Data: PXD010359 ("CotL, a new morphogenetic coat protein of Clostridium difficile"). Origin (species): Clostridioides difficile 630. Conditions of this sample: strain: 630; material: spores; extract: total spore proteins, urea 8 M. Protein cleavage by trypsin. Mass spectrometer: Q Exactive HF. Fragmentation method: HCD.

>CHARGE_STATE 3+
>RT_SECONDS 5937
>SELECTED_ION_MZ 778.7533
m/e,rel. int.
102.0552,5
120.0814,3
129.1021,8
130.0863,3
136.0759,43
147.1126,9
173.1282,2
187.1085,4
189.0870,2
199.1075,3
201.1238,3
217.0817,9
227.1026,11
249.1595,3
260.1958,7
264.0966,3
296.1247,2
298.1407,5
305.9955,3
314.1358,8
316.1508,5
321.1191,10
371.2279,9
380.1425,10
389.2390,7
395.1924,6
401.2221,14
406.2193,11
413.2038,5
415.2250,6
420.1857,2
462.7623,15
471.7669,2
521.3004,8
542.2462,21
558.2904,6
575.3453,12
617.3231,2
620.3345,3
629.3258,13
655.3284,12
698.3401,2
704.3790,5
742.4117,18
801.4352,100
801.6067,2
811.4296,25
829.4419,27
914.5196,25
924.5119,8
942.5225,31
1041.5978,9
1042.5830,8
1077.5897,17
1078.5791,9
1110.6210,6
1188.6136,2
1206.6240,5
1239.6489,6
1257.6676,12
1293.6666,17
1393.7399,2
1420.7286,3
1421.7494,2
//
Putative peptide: KGGDSLALSIVSEYLPESVEIK
Confidence: secure, 99%
Modifications: none; Elemental formula: C104H172N24O36; Calculated mass: 2333.2366 Da; Explained intensity: 91%; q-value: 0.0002; Species: Clostridioides difficile
Peaks accounted for: 147.1126 (y1 +K), 260.1958 (y2 +I), 389.2390 (y3 +E), 575.3453 (y5 +SV), 704.3790 (y6 +E), 801.4352 (y7 +P), 401.2221 (y7^2), 914.5196 (y8 +L), 1077.5897 (y9 +Y), 1206.6240 (y10 +E), 1293.6666 (y11 +S), 558.2904 (b6), 629.3258 (b7 +A), 742.4117 (b8 +L), 829.4419 (b9 +S), 415.2250 (b9^2), 942.5225 (b10 +I), 471.7669 (b10^2), 1041.5978 (b11 +V), 521.3004 (b11^2), 1257.6676 (b13 +SE), 1420.7286 (b14 +Y), 129.1021 (y1-H2O), 130.0863 (y1-NH3), 371.2279 (y3-H2O), 1188.6136 (y10-H2O), 811.4296 (b9-H2O), 406.2193 (b9-H2O^2), 924.5119 (b10-H2O), 462.7623 (b10-H2O^2), 1110.6210 (b12-H2O), 1239.6489 (b13-H2O), 620.3345 (b13-H2O^2), 173.1282 (int. SL-CO), 187.1085 (int. VS), 189.0870 (int. SE-CO), 199.1075 (int. PE-CO), 201.1238 (int. SL), 217.0817 (int. SE), 227.1026 (int. PE), 296.1247 (int. PES-H2O), 298.1407 (int. DSL-H2O), 314.1358 (int. PES), 316.1508 (int. DSL), 380.1425 (int. SEY), 413.2038 (int. PESV), 542.2462 (int. PESVE), 655.3284 (int. PESVEI), 102.0552 (immonium E), 136.0759 (immonium Y)